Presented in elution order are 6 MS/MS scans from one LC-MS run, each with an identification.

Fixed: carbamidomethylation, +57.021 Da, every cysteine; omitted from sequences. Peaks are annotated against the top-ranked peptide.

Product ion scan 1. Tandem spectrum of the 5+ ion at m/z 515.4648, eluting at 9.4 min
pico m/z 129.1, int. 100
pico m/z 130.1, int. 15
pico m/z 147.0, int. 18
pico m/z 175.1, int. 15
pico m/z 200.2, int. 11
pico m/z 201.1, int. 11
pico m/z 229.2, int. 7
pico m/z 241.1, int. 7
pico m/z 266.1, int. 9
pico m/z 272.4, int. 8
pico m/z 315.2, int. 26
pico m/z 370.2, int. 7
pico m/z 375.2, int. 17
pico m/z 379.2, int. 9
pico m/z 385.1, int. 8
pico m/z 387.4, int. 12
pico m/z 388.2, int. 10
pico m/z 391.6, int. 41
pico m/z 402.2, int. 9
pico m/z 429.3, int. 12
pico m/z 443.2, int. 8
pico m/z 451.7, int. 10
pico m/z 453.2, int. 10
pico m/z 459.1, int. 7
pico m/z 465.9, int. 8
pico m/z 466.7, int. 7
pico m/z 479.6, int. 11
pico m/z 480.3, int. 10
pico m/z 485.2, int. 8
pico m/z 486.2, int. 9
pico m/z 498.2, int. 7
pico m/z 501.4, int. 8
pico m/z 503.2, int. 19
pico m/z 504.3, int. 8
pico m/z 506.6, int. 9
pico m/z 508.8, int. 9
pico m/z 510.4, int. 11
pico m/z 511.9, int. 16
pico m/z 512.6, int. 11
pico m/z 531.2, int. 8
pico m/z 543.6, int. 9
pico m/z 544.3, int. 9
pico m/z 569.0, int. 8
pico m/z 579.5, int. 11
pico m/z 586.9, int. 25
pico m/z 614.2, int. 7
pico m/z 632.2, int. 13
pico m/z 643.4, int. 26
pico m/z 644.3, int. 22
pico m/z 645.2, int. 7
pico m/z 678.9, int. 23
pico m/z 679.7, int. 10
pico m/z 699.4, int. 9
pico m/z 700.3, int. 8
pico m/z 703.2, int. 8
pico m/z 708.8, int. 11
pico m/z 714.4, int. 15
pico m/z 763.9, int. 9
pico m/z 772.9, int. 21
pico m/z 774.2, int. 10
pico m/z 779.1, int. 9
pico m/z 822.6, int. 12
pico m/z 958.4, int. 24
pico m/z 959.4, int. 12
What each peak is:
147.0,y1
315.2,y3
443.2,y4
544.3,y5
958.4,y9
772.9,y14++
822.6,y15++
402.2,b4
129.1,y1-H2O
200.2,y2-H2O
385.1,b4-NH3
579.5,b11++ or y11++
699.4,b13-H2O++ or y13-H2O++
708.8,y13++ or b13++
511.9,parent-H2O^5
959.4,y9 13C
Top hit: KSADKENGVVEEEAKPSTETKPAK selected as M+1
Assignment confidence: probable, 90%
Cleavages seen: 8 of 23
Order not shown by the fragments: K1-D4, K5-V9, E11-K15, P16-E19, P22-A23

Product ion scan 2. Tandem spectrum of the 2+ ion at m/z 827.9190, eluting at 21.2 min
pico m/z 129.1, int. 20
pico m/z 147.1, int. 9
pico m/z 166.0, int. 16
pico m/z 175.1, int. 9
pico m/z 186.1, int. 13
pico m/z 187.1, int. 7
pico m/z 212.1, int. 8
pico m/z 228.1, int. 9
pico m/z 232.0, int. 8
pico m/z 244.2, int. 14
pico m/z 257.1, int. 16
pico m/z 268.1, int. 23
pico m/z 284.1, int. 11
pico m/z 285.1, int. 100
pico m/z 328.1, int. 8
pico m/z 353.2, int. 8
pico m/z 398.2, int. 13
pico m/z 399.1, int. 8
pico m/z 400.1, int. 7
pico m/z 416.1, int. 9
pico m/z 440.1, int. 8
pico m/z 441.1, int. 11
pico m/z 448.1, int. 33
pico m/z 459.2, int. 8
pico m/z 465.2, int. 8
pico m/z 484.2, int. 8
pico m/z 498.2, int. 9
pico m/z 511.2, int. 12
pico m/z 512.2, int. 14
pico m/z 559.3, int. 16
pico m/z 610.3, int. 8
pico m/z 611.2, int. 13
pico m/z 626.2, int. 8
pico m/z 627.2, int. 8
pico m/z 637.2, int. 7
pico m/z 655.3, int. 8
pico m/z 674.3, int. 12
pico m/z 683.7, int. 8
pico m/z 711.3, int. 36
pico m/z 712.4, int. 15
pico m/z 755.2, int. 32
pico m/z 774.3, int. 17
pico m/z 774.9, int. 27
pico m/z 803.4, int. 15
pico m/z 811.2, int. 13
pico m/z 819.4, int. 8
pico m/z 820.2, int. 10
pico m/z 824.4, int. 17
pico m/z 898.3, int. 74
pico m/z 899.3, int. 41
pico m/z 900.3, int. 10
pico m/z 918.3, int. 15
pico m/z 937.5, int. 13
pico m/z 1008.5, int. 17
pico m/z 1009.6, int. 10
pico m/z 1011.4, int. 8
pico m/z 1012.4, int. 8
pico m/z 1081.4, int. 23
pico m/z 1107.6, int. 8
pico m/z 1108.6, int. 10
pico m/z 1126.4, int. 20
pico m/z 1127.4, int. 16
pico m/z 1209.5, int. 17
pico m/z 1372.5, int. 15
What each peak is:
147.1,y1
244.2,y2
459.2,y4
898.3,y8
1011.4,y9
1126.4,y10
416.1,b4
129.1,y1-H2O
284.1,b3-H2O
398.2,b4-H2O
511.2,b5-H2O
512.2,b5-NH3
626.2,b6-H2O
899.3,y8 13C
1127.4,y10 13C
Top hit: ETANIDIPNVESQPK
Assignment confidence: confident, 99%
Cleavages seen: 7 of 14
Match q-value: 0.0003
Protein's organism: Drosophila melanogaster
Order not shown by the fragments: E1-N4, P8-E11, S12-Q13

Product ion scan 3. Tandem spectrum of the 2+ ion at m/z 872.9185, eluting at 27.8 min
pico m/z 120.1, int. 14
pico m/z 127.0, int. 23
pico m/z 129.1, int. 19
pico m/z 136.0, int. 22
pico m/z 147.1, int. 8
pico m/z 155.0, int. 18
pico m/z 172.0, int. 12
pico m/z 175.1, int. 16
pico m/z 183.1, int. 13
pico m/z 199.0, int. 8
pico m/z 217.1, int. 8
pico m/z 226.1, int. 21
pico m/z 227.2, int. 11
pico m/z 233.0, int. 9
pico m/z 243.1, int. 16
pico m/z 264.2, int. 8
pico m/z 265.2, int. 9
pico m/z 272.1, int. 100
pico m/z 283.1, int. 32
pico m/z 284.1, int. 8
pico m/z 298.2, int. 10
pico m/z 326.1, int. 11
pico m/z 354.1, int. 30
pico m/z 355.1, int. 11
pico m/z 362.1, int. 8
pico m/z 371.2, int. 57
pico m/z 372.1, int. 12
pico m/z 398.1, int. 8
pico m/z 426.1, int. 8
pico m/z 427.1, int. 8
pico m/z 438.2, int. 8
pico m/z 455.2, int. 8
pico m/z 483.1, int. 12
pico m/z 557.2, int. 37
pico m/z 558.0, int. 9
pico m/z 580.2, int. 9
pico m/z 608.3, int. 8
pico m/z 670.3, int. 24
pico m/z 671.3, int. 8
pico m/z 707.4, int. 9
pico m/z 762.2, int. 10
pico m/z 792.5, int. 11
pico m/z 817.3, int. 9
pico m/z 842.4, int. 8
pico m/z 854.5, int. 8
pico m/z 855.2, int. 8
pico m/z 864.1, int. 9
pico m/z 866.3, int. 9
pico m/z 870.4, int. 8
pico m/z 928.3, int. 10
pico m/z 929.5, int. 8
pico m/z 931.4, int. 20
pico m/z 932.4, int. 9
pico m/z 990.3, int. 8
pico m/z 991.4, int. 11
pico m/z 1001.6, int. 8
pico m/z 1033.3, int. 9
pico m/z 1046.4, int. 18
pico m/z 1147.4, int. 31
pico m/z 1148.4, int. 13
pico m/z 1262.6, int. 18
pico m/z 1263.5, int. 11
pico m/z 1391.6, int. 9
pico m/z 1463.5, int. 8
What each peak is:
175.1,y1
272.1,y2
371.2,y3
557.2,y4
670.3,y5
817.3,y6
931.4,y7
1046.4,y8
1147.4,y9
1262.6,y10
1391.6,y11
155.0,b2
283.1,b3
354.1,b4
483.1,b5
928.3,b9
265.2,b3-H2O
580.2,b6-H2O
127.0,a2
326.1,a4
455.2,a5
864.1,parent-H2O++
120.1,immonium F
372.1,y3 13C
671.3,y5 13C
932.4,y7 13C
1148.4,y9 13C
1263.5,y10 13C
Top hit: GPQAEDTDNFLWVPR
Assignment confidence: confident, 99%
Cleavages seen: 13 of 14
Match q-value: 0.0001
Protein's organism: Drosophila melanogaster
Order not shown by the fragments: G1-P2

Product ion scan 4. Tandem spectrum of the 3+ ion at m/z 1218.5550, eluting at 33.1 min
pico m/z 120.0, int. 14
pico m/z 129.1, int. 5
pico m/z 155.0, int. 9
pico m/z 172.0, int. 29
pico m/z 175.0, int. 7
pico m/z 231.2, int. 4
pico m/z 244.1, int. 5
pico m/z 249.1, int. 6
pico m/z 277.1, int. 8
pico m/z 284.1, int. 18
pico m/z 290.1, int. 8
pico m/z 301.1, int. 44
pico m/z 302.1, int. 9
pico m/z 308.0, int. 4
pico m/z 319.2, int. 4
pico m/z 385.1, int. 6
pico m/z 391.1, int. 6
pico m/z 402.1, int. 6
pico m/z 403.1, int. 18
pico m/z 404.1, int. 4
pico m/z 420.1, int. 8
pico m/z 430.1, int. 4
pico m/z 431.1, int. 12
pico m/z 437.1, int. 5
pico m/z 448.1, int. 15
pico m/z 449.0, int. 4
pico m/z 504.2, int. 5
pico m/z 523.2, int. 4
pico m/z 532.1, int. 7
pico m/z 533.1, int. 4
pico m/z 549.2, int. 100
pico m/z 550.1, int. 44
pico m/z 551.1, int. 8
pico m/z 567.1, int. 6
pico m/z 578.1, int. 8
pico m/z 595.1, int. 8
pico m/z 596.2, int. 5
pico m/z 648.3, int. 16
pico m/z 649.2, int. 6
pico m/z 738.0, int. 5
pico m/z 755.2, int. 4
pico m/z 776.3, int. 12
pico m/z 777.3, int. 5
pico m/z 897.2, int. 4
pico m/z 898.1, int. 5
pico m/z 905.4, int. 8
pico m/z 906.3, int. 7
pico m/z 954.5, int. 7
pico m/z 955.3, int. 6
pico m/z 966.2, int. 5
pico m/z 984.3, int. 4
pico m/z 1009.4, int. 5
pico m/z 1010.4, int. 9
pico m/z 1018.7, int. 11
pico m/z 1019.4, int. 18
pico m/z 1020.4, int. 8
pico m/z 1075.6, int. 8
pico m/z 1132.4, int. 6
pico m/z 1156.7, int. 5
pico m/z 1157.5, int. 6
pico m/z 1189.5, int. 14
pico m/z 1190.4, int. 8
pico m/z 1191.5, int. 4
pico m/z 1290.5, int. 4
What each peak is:
175.0,y1
549.2,y4
648.3,y5
776.3,y6
905.4,y7
1019.4,y8
1132.4,y9
1189.5,y10
1290.5,y11
954.5,y16++
1018.7,y17++
1156.7,y19++
172.0,b2
301.1,b3
448.1,b4
595.1,b5
755.2,b6
532.1,y4-NH3
1009.4,y17-H2O++
155.0,b2-NH3
284.1,b3-NH3
430.1,b4-H2O
431.1,b4-NH3
578.1,b5-NH3
966.2,b8-NH3
420.1,a4
120.0,immonium F
449.0,b4 13C
550.1,y4 13C
649.2,y5 13C
777.3,y6 13C
1020.4,y8 13C
1190.4,y10 13C
Top hit: GNEFFCEVDEDYIQDKFNLTGLNEQVPNYR
Assignment confidence: confident, 99%
Cleavages seen: 17 of 29
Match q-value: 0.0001
Order not shown by the fragments: G1-N2, E7-D11, Y12-I13, D15-L19, P27-Y29

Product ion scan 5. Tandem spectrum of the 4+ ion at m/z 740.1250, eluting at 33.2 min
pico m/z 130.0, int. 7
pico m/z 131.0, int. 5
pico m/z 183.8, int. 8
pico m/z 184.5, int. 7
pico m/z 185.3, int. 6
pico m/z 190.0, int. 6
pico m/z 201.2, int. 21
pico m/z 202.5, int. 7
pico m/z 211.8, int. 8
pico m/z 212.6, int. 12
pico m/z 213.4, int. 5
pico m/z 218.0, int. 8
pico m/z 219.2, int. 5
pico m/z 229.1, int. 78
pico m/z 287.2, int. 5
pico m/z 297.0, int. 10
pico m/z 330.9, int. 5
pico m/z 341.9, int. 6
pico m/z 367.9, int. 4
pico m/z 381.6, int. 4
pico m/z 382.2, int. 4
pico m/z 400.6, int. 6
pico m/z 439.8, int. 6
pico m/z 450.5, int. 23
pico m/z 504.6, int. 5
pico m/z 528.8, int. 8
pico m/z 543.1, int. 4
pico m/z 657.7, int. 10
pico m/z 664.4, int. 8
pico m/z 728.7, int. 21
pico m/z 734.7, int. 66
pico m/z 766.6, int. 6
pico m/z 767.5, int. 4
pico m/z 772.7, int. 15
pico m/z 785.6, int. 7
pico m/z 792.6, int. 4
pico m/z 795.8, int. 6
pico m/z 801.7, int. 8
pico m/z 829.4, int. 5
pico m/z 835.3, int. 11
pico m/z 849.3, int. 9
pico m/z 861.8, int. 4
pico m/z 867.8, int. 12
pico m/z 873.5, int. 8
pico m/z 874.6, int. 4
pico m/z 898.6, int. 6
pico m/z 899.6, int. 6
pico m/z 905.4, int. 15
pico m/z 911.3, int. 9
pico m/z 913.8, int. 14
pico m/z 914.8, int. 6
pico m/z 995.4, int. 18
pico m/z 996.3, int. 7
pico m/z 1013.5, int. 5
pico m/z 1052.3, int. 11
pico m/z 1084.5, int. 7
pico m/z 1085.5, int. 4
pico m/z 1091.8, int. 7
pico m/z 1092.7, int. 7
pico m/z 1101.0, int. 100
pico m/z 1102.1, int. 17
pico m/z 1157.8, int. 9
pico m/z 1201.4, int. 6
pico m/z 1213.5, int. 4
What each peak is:
218.0,y2
785.6,y6
898.6,y7
1013.5,y8
1084.5,y9
1213.5,y10
792.6,y13++
849.3,y14++
913.8,y15++
995.4,y16++
1052.3,y17++
1101.0,y18++
1157.8,y19++
1201.4,y20++
229.1,b4++
201.2,y2-NH3
1085.5,y9 13C
Top hit: LNLDTSNPNYELEKLEADIKEFYAK
Assignment confidence: confident, 99%
Cleavages seen: 15 of 24
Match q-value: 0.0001
Protein's organism: Drosophila melanogaster
Order not shown by the fragments: L1-D4, E13-L15, K20-Y23, A24-K25

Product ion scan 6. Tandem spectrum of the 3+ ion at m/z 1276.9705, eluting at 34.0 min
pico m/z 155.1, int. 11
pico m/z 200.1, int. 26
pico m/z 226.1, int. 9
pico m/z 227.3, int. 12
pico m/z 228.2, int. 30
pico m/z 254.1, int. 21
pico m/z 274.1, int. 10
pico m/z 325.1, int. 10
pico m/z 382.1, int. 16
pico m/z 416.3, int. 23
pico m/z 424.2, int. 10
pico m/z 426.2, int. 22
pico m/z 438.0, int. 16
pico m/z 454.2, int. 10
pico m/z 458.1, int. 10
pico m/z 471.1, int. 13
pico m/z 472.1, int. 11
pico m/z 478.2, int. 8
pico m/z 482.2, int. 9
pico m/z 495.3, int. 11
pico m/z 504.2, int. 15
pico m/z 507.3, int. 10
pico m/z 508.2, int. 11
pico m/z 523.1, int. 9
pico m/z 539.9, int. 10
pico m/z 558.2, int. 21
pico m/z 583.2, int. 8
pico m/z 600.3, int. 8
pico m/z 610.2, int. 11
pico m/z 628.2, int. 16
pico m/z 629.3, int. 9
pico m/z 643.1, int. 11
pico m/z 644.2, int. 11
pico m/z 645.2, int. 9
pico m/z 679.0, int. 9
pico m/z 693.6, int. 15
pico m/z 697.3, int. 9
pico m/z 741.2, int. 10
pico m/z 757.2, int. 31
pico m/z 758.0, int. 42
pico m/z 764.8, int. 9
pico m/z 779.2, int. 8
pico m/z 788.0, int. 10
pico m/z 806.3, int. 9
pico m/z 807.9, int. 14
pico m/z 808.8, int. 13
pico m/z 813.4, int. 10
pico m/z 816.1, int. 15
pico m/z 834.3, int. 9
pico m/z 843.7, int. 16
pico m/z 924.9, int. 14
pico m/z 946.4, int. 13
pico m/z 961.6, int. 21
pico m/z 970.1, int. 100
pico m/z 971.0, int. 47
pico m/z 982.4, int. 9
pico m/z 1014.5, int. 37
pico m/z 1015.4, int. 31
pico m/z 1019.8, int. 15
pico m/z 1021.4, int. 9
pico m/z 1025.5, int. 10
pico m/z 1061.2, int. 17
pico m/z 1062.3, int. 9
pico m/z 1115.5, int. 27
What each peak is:
416.3,y3
1014.5,y9
1115.5,y10
757.2,y14++
970.1,y19++
1019.8,y20++
228.2,b2
471.1,b5
558.2,b6
946.4,b10
1061.2,b11
325.1,b4-NH3
628.2,b7-NH3
200.1,a2
1062.3,b11 13C
Top hit: NLGGESSSTLDPSSGLASMVPGVATPGMLTPTGDLDLRK
Assignment confidence: probable, 90%
Cleavages seen: 11 of 38
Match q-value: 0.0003
Protein's organism: Drosophila melanogaster
Order not shown by the fragments: N1-L2, G3-E5, S7-L10, P12-M19, P21-T25, P26-L29, P31-D36, L37-K39

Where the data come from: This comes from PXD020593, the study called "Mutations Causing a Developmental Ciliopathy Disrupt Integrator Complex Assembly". Species in the dataset: Drosophila melanogaster and Homo sapiens. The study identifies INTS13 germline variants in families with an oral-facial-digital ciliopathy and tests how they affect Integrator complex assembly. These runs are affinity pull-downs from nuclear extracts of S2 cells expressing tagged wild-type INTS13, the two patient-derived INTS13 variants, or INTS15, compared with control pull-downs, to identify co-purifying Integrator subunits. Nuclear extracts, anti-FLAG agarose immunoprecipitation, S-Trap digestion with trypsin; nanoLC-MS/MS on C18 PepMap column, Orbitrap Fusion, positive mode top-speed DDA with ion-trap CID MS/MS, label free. Sample details: strain: S2. The sample was digested using trypsin. The mass spectrometer was Orbitrap Fusion. Fragments were measured at unit resolution, so match them within 0.5 m/z.